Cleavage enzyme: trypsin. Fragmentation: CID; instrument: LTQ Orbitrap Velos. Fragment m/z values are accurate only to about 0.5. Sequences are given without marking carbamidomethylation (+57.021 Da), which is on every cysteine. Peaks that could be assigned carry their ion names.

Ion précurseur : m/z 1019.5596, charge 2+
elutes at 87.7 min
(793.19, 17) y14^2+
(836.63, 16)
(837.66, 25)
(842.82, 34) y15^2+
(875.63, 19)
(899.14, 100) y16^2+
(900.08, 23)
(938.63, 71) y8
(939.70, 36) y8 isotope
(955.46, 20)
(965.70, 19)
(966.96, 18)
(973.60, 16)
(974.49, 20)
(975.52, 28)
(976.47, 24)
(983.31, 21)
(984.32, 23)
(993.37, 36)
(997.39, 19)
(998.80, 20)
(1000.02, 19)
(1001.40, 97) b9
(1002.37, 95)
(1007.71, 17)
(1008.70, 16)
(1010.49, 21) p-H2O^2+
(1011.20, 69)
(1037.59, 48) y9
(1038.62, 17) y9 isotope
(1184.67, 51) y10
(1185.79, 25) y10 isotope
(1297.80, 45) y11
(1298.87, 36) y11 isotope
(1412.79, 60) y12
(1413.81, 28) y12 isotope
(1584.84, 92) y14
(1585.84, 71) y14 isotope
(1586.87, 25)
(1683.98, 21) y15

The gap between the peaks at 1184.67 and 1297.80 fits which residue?
Delta = 113.13; match: leucine or isoleucine (L/I) (residue mass 113.08).

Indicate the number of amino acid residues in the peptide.
Peptide length = 18 residues.

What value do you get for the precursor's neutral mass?
2037.105 Da, the result of (m/z minus 1.00728) times 2.

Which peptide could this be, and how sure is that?
IQLVGDDLFVTNTSFLKK (prob. 0.99)

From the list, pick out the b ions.
b9.

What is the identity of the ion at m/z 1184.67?
The ion observed at m/z 1184.67 is y10. It represents the last 10 residues (FVTNTSFLKK), charge 1+.

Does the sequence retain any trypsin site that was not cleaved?
1 left uncut: after K17.